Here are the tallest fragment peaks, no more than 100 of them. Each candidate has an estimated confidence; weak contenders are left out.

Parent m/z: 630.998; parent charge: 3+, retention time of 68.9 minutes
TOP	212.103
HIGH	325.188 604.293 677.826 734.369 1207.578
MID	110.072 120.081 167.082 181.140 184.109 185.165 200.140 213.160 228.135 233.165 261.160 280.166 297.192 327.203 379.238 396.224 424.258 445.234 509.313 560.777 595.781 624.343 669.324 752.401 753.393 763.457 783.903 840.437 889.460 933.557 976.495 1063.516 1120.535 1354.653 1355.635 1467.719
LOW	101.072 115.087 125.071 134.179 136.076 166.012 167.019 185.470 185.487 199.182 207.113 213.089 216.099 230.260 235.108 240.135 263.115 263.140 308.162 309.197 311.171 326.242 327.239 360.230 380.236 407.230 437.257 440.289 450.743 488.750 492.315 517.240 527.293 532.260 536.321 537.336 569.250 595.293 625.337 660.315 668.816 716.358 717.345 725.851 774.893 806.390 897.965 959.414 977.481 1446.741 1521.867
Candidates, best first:
* PNIVLFSGSSHQDLSQR[Label:13C(6)], probability 99%
Mods: a heavy SILAC label on R17 | Formula: C75[13C]6H129N25O27 | Bond coverage: 15 of 16 | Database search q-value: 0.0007 | Protein's organism: Homo sapiens | Measured neutral mass: 1889.972 Da | Order taken from the database: P1-N2
Annotated peaks:
b2 212.10
y12^2 677.83
b3 325.19
y13^2 734.37
y11^2 604.29
y11 1207.58
y4 509.31
immonium F 120.08
y6 752.40
internal-IV 213.16
y14^2 783.90
y10 1120.54
y12 1354.65
b4 424.26
internal-IV-CO 185.17
y5 624.34
internal-NI 228.14
a2 184.11
immonium H 110.07
y7 889.46
internal-NI-CO 200.14
internal-NIV 327.20
y1 181.14
y10^2 560.78
y7^2 445.23
y3 396.22
y8 976.50
internal-LF-CO 233.17
y13 1467.72
a3 297.19
y9 1063.52
y11-NH3^2 595.78
y15^2 840.44
internal-LF 261.16
y12-H2O^2 668.82
y8^2 488.75
internal-IVL 326.24
b4-NH3 407.23
y11-H2O^2 595.29
y9^2 532.26
y13-NH3^2 725.85
y14-H2O^2 774.89
b5 537.34
y2 309.20
internal-SQ 216.10
immonium Q 101.07
internal-FS 235.11
b3-NH3 308.16
internal-NIVL 440.29
internal-FS-CO 207.11
internal-VLF 360.23

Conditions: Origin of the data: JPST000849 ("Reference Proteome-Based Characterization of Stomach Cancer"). This one is from Homo sapiens. Sample details: strain: SNU-1; material: cells; health: stomach cancer; fraction: fraction 7. enzyme=trypsin. Mass spectrometer Q Exactive, fragmentation HCD.